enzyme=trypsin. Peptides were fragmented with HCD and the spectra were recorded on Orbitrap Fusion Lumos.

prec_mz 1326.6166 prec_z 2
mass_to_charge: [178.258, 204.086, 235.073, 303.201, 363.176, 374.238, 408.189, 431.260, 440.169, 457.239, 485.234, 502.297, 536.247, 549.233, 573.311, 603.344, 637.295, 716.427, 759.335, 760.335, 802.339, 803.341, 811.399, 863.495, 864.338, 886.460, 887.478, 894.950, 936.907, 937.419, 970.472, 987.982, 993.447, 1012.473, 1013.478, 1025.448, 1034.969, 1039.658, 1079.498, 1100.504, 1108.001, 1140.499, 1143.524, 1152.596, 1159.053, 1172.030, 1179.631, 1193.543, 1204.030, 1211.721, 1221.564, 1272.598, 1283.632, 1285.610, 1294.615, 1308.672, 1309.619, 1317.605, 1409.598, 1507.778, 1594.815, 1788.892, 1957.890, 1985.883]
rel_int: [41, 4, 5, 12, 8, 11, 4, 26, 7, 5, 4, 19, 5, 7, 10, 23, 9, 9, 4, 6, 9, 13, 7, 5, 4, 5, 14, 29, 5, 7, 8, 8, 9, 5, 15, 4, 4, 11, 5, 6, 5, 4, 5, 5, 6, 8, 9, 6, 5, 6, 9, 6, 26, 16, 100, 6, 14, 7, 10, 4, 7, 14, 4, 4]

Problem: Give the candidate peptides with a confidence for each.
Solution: SM(ox)TNVEADGHSGRDQSTFLTAGAGVK
Match probability: 0.99

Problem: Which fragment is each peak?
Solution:
b2	235.073
y3	303.201
y4	374.238
y5	431.260
b5-CH4SO	485.234
y6	502.297
b5	549.233
y7	603.344
y8	716.427
y9	863.495
b8	864.338
y18++	894.950
y20++	987.982
b19++	1025.448
y23++	1159.053
y12	1179.631
b24++	1204.030
parent-CH4SO++	1294.615
parent-H2O++	1317.605
b14-CH4SO	1409.598
y15	1507.778
y16	1594.815
y18	1788.892
b19-CH4SO	1985.883

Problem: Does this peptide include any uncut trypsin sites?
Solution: 1 skipped, after R13.

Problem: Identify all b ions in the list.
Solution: b2, b5, b8, b19 and b24.

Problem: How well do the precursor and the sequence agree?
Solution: The m/z calculates to 1326.6196, so the error is -2.2 ppm.